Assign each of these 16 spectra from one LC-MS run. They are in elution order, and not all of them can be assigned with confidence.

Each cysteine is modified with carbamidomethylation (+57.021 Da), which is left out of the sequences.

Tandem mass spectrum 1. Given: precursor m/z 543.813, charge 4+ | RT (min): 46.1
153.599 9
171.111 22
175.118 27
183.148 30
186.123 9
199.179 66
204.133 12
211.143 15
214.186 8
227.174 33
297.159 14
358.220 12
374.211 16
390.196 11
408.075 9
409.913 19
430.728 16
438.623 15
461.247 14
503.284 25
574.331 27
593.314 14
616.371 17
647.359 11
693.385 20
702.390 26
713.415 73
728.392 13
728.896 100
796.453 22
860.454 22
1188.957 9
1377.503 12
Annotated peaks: y(1) at 175.118, b(5)^2+ at 297.159, y(3) at 374.211, y(4) at 461.247, y(5) at 574.331, b(5) at 593.314, y(6) at 702.390
Best hit: RVAHEIKNPLTPIQLSAQR isolated at M+1
Estimated confidence: 0.85
Also possible: other (0.15)
Matched intensity: 18%; Organism: Nitrospira moscoviensis

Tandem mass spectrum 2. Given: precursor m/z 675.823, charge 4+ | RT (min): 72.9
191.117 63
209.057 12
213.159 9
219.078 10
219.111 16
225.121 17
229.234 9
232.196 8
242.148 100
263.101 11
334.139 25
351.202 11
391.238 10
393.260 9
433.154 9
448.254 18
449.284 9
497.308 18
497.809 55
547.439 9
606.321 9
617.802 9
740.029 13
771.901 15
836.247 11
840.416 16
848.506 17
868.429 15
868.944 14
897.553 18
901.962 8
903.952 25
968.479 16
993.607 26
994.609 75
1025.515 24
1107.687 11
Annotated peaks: a(2) at 191.117, b(2) at 219.111, b(3) at 334.139, y(3) at 391.238, internal DMW at 433.154, y(4) at 448.254, y(16)^2+ at 868.429, y(17)^2+ at 903.952, y(18)^2+ at 968.479
Best hit: AFDMWLEAGHYASRPPGEVHGPFK isolated at M+1
Estimated confidence: 0.90
Also possible: none
Matched intensity: 26%; Organism: Nitrospira moscoviensis

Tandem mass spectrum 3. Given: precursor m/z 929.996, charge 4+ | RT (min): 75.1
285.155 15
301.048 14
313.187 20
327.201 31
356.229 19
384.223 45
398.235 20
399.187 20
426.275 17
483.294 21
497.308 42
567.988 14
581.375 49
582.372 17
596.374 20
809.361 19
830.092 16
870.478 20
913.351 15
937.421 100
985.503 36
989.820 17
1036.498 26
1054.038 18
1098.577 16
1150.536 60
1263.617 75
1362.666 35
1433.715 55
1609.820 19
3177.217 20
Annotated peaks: y(5) at 581.375, y(8) at 870.478, y(9) at 985.503, y(10) at 1098.577, y(30)-H2O^2+ at 1609.820
Best hit: KRPPMAM(ox)VNSDKGITNLHVPSDVIIDASMPPVIR isolated at M+2
Estimated confidence: 0.25
Also possible: KRPPM(ox)AMVNSDKGITNLHVPSDVIIDASMPPVIR isolated at M+2 (0.20); KRPPM(ox)AMVNSDKGITN(deam)LHVPSDVIIDASMPPVIR isolated at M+1 (0.10); KRPPM(ox)AMVN(deam)SDKGITNLHVPSDVIIDASMPPVIR isolated at M+1 (0.05); other (0.40)

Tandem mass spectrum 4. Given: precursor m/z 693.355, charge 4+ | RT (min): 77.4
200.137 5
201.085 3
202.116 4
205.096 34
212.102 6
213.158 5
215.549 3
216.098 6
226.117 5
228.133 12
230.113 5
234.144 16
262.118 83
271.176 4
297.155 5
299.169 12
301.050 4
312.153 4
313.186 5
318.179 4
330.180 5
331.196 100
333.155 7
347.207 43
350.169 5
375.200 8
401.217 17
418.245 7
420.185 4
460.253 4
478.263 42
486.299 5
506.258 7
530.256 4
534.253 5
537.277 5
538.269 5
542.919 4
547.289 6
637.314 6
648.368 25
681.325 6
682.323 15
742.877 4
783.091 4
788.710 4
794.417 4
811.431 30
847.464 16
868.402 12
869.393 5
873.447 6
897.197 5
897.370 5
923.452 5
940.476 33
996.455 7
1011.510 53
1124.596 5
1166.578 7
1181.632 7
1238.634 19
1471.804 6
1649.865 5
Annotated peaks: a(2) at 202.116, b(2)-H2O at 212.102, b(2) at 230.113, a(3) at 299.169, y(6)-NH3^2+ at 333.155, y(3) at 401.217, y(9)^2+ at 534.253, y(4) at 538.269, y(6) at 682.323, b(15)-H2O^2+ at 742.877, y(7) at 868.402, y(8) at 996.455, y(10) at 1166.578
Best hit: QTPGAAPWHALTAEAVVAQWGSHPER isolated at M+3
Estimated confidence: 0.90
Also possible: none
Matched intensity: 13%; Organism: Nitrospira moscoviensis

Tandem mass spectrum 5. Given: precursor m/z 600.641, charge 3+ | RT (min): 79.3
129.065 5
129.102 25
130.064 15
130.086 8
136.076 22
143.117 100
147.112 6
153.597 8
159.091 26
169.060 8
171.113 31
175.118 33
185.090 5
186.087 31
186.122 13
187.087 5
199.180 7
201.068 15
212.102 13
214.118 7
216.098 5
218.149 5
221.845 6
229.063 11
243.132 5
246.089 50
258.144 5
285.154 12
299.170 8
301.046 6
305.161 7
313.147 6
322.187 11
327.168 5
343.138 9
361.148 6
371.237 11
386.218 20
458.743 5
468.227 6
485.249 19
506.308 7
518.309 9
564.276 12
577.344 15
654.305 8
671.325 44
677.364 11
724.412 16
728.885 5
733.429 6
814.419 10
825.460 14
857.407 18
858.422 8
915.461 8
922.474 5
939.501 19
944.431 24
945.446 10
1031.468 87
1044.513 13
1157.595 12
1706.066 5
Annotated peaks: y(1)-H2O at 129.102, y(1)-NH3 at 130.086, y(1) at 147.112, imm. W at 159.091, y(2) at 218.149, b(2)-NH3 at 229.063, b(2) at 246.089, y(5) at 564.276, y(6) at 677.364, y(7) at 814.419, y(8) at 915.461, y(9) at 1044.513, y(10) at 1157.595
Best hit: MNVGQILETHLGW(diox)AAK
Estimated confidence: 0.85
Also possible: other (0.15)
Matched intensity: 20%; Organism: Nitrospira moscoviensis

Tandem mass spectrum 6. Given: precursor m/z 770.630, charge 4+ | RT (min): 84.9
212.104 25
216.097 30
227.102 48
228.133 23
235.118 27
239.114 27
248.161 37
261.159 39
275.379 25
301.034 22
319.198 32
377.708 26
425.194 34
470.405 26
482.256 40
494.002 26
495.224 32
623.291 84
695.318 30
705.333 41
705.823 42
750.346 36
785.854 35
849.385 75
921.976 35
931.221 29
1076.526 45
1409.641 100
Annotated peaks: b(3)-H2O at 212.104, internal PE at 227.102, b(5)-H2O^2+ at 239.114, y(2) at 248.161, internal LF at 261.159, y(3) at 319.198, b(8)^2+ at 425.194, y(4) at 482.256, b(5) at 495.224, b(6) at 623.291, y(12)-H2O^2+ at 705.823, y(13)^2+ at 750.346, y(14)^2+ at 785.854, b(8) at 849.385
Best hit: AASHQQPEIATLFIAASEHDSN(deam)LYYATK isolated at M+2
Estimated confidence: 0.60
Also possible: AASHQQPEIATLFIAASEHDSNLYYATK isolated at M+3 (0.30)
Organism: Nitrospira moscoviensis

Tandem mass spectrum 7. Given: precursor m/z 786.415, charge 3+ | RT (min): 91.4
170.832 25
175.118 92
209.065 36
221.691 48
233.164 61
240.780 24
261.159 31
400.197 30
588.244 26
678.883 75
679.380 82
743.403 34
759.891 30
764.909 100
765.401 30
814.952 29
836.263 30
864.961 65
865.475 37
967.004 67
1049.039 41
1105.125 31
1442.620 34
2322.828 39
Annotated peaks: y(1) at 175.118, a(2) at 233.164, b(2) at 261.159, y(12)^2+ at 678.883, y(12)^2+ iso1 at 679.380, y(14)^2+ at 764.909, y(16)^2+ at 864.961, y(18)^2+ at 967.004
Best hit: FLYGFTVGDGTVAIRQEVLDR isolated at M+1
Estimated confidence: 0.90
Also possible: none
Matched intensity: 52%; Organism: Nitrospira moscoviensis

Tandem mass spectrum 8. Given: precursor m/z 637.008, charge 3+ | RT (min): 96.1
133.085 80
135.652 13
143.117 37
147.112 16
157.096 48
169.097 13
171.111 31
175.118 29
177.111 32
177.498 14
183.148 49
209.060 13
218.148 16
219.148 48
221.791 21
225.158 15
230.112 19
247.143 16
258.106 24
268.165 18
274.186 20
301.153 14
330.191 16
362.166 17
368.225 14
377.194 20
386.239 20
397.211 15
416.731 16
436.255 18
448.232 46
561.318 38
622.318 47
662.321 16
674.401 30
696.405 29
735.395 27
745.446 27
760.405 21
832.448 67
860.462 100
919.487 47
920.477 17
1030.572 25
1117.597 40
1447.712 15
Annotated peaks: y(1) at 147.112, y(2) at 218.148, a(2) at 219.148, internal TGA at 230.112, b(2) at 247.143, internal GEA at 258.106, internal PIG at 268.165, b(3) at 362.166, y(8)^2+ at 416.731, y(4) at 436.255, y(6) at 622.318, y(7) at 735.395, y(8) at 832.448, y(9) at 919.487
Best hit: VFDATTGALLSPIGEAFAK isolated at M+1
Estimated confidence: 0.99
Also possible: none
Matched intensity: 30%; Organism: Nitrospira moscoviensis

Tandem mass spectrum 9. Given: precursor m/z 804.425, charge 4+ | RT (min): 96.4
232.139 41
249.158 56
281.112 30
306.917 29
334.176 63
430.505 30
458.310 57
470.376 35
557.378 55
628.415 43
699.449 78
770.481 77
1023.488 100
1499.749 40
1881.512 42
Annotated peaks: y(2) at 232.139, y(4) at 458.310, y(5) at 557.378, y(6) at 628.415, y(7) at 699.449, y(8) at 770.481, b(19)^2+ at 1023.488
Best hit: STELGKPILYLTGAHDM(ox)SDPSTIAAAVILGR isolated at M+1
Estimated confidence: 0.60
Also possible: other (0.40)

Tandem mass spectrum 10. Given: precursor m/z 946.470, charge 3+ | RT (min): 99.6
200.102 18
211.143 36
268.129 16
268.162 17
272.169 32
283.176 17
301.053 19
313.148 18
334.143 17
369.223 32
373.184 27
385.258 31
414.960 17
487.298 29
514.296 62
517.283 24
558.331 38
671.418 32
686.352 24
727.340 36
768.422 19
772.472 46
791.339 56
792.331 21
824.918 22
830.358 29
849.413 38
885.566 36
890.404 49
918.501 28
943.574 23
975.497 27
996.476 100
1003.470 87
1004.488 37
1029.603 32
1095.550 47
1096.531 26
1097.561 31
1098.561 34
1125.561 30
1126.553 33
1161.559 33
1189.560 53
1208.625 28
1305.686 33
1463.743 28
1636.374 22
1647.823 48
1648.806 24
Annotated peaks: internal PL at 211.143, y(2) at 272.169, b(3) at 373.184, y(3) at 385.258, y(4) at 514.296, y(6) at 686.352, b(7)-CH4SO at 727.340, b(7) at 791.339, y(7) at 849.413, b(8) at 890.404, a(9) at 975.497, y(8) at 996.476, b(9) at 1003.470, y(9) at 1095.550, b(10)-CH4SO at 1125.561, b(10) at 1189.560, y(10) at 1208.625, y(11) at 1305.686, y(13) at 1463.743, y(15) at 1647.823
Best hit: RTDVGM(ox)DVLWPSTGPLVFYGDELPR isolated at M+1
Estimated confidence: 0.99
Also possible: none
Matched intensity: 52%; Organism: Nitrospira moscoviensis

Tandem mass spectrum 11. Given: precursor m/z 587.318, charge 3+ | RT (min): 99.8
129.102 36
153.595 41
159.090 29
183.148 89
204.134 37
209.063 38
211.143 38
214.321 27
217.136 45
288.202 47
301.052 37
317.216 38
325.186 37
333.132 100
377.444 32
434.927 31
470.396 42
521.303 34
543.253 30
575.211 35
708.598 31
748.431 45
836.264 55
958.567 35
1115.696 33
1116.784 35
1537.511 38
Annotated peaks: y(1)-H2O at 129.102, y(2) at 204.134, a(2) at 217.136, y(3) at 317.216, internal PIN at 325.186, y(5) at 521.303, y(7) at 748.431, y(9) at 958.567
Best hit: MLEAADGLPINLGFLGK isolated at M+1
Estimated confidence: 0.90
Also possible: none
Matched intensity: 28%; Organism: Nitrospira moscoviensis

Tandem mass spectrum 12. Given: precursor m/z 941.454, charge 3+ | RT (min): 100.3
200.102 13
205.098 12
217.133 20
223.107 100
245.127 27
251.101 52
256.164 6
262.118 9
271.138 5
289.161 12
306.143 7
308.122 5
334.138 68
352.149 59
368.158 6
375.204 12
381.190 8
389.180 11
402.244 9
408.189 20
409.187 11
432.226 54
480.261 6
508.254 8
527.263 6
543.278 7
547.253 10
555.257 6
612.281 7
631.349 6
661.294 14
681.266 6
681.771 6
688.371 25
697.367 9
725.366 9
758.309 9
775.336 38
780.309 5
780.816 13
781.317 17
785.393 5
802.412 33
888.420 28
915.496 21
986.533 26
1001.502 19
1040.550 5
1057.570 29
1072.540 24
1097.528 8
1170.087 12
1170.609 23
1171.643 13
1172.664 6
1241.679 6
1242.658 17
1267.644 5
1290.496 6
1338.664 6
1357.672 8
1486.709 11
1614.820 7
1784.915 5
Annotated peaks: internal FG at 205.098, internal PF-CO at 217.133, a(2) at 223.107, internal PF at 245.127, b(2) at 251.101, b(3)-H2O at 334.138, b(3) at 352.149, internal YFG at 368.158, y(3) at 375.204, internal PFY at 408.189, y(4) at 432.226, y(5) at 547.253, internal PFYF at 555.257, internal PFYFG at 612.281, y(6) at 661.294, internal PFYFGL at 725.366, y(7)-NH3 at 758.309, y(7) at 775.336, y(8) at 888.420, y(9) at 1001.502, y(10) at 1072.540, y(21)^2+ at 1170.087, y(13) at 1357.672, y(14) at 1486.709, y(15) at 1614.820, y(17) at 1784.915
Best hit: SYTMPFYFGLKEDGIALINNDGPMK isolated at M+1
Estimated confidence: 0.99
Also possible: none
Matched intensity: 60%; Organism: Nitrospira moscoviensis

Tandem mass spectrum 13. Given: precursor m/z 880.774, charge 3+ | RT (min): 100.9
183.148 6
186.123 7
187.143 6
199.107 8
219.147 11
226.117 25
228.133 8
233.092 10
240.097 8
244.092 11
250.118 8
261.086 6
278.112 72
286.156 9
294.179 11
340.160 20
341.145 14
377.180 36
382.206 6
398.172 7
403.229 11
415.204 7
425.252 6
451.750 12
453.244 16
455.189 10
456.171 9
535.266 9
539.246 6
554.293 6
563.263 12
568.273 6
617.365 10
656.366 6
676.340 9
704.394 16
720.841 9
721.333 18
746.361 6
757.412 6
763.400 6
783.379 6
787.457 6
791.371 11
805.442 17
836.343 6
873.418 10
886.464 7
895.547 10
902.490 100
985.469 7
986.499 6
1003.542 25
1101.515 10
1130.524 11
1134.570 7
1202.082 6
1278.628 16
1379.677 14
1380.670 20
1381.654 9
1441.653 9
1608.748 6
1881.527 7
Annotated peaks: internal TP at 199.107, internal NL at 228.133, a(2) at 250.118, b(2)-NH3 at 261.086, b(2) at 278.112, internal VW at 286.156, b(3) at 377.180, y(3) at 403.229, y(8)^2+ at 451.750, a(4) at 535.266, b(4) at 563.263, y(5) at 617.365, internal PTSTIR at 656.366, b(5) at 676.340, y(6) at 704.394, b(6) at 791.371, y(7) at 805.442, y(8) at 902.490, y(9)-NH3 at 986.499, y(9) at 1003.542, y(10) at 1134.570, y(12) at 1278.628, y(13) at 1379.677, y(13) iso1 at 1380.670
Best hit: YNVWLDP(ox)QNLTGSMTPTSTIRID isolated at M+2
Estimated confidence: 0.70
Also possible: YNVWLDPQNLTGSM(ox)TPTSTIRID isolated at M+2 (0.20)
Organism: Nitrospira moscoviensis

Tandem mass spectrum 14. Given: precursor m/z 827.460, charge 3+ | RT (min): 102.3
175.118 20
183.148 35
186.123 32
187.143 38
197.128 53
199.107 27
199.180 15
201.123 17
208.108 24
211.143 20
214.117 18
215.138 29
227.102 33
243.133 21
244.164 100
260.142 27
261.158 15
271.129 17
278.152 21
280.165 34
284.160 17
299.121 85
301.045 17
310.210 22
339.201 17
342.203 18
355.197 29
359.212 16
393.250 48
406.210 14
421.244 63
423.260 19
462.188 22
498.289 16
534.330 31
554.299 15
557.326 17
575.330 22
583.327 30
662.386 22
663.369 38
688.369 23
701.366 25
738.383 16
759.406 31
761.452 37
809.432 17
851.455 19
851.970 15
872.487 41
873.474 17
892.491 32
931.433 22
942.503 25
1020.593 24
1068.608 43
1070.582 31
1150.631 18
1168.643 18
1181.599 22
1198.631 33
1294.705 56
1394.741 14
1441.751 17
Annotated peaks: b(2)-H2O at 208.108, y(2) at 244.164, internal PVL at 310.210, internal LEV at 342.203, y(3)-H2O at 355.197, internal VMK at 359.212, b(4)-NH3 at 421.244, b(5)-NH3 at 534.330, y(5) at 557.326, internal PVIAMA at 583.327, b(6)-H2O at 662.386, b(6)-NH3 at 663.369, y(6) at 688.369, y(7) at 759.406, b(7)-H2O at 761.452, b(15)-H2O^2+ at 851.970, y(8) at 872.487, b(8)-H2O at 892.491, b(9)-H2O at 1020.593, y(10) at 1068.608, b(10)-NH3 at 1168.643, y(12) at 1294.705, b(12)-NH3 at 1394.741, y(13) at 1441.751
Best hit: QPVLLEVMKFPEPVIAMAIEPK isolated at M+1
Estimated confidence: 0.90
Also possible: none
Matched intensity: 43%; Organism: Nitrospira moscoviensis

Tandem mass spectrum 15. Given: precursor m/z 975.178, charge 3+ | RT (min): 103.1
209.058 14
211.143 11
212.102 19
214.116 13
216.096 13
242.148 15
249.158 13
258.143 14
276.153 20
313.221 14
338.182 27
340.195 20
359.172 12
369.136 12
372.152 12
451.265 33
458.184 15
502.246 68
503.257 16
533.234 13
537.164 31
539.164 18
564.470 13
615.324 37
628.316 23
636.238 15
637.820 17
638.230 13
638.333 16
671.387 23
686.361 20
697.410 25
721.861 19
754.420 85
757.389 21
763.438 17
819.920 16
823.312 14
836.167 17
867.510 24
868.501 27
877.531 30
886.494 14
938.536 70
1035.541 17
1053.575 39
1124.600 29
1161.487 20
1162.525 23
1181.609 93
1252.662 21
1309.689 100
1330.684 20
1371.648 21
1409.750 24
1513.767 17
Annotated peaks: b(2)-NH3 at 211.143, internal NV at 214.116, internal TN at 216.096, internal AAV at 242.148, y(2) at 338.182, y(3) at 451.265, internal NVED at 458.184, b(11)^2+ at 615.324, b(6) at 671.387, b(13)^2+ at 686.361, y(5) at 697.410, b(14)^2+ at 721.861, y(6) at 754.420, b(15)^2+ at 757.389, y(7) at 867.510, b(8) at 886.494, y(8) at 938.536, y(9) at 1053.575, y(10) at 1124.600, y(11) at 1181.609, y(12) at 1252.662, y(13) at 1309.689, b(15) at 1513.767
Best hit: VKICGITNVEDAAAAVGAGADALGFVLYR isolated at M+2
Estimated confidence: 0.99
Also possible: none
Matched intensity: 54%; Organism: Nitrospira moscoviensis

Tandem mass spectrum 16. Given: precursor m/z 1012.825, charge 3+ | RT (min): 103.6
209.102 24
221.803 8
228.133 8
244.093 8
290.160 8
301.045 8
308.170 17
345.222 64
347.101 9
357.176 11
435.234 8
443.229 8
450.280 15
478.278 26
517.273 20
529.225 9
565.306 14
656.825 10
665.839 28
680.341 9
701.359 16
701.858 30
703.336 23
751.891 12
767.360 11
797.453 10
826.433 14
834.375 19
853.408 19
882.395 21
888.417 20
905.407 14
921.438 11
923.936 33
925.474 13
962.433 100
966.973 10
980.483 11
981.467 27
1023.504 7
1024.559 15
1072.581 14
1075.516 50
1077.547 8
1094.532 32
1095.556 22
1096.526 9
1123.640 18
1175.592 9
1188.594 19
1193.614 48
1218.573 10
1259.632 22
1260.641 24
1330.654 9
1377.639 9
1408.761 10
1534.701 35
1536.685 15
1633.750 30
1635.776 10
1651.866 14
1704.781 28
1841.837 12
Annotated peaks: internal HA at 209.102, internal GEG at 244.093, internal LGH at 308.170, y(3) at 345.222, internal CDA at 347.101, y(4)-NH3 at 443.229, a(5) at 450.280, b(5) at 478.278, y(5) at 517.273, b(6) at 565.306, b(13)-H2O^2+ at 656.825, b(13)^2+ at 665.839, b(7) at 680.341, b(14)^2+ at 701.359, b(14)^2+ iso1 at 701.858, y(7) at 703.336, b(8) at 767.360, y(8) at 834.375, b(9) at 882.395, b(17)^2+ at 888.417, y(9) at 905.407, y(18)^2+ at 921.438, b(18)^2+ at 923.936, y(10) at 962.433, b(19)^2+ at 980.483, b(10) at 981.467, y(11) at 1075.516, b(11) at 1094.532, b(12)-H2O at 1175.592, y(12) at 1188.594, b(12) at 1193.614, y(13) at 1259.632, y(13) iso1 at 1260.641, b(13) at 1330.654, y(15) at 1534.701, y(16) at 1633.750, y(17) at 1704.781, y(18) at 1841.837
Best hit: GLLGHSDSDVLVHAVCDALLGAMGEGDLGR isolated at M+2
Estimated confidence: 0.99
Also possible: none
Matched intensity: 75%; Organism: Nitrospira moscoviensis

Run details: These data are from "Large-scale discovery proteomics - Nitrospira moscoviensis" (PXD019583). Sample organism: Nitrospira moscoviensis. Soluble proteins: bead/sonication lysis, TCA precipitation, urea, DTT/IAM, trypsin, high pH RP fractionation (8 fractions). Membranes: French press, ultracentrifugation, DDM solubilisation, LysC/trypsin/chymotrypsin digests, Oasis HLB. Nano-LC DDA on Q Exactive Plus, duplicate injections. Recorded for this sample: run type: fraction series; strain: M-1; genome: NZ_CP011801.1; material: cells; medium: NOB mineral salts medium with nitrite; setting: membrane bioreactor, steady state; extract: soluble protein fraction, high pH reversed-phase fractionated; fraction: high pH fraction 7. Enzymatic digestion was performed using trypsin.